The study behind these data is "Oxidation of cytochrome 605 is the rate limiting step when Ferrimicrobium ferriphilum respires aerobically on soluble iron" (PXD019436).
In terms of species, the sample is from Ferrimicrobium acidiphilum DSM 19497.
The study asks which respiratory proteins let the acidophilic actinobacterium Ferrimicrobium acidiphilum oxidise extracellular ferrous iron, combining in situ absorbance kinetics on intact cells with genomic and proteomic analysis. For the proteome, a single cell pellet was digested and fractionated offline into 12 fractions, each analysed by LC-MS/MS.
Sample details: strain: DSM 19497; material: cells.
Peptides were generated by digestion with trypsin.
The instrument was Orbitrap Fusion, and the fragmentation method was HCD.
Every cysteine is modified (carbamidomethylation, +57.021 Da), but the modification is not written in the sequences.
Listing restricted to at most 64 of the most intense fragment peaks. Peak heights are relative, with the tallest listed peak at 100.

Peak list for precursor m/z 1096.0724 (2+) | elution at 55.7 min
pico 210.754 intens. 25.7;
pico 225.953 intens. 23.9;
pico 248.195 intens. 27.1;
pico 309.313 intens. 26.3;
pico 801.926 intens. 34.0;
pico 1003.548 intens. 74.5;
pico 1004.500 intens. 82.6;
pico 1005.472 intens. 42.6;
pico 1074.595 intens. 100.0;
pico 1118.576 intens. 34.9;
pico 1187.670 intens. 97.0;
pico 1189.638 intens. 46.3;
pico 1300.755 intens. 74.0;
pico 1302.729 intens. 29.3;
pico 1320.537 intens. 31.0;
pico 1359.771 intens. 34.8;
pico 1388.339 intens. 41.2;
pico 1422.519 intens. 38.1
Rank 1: YKELQDIIAILGLDELSEE, 60%
What each peak is:
| m/z | ion |
|---|---|
| 1003.548 | b8 |
| 1074.595 | b9 |
| 1187.670 | b10 |
| 1300.755 | b11 |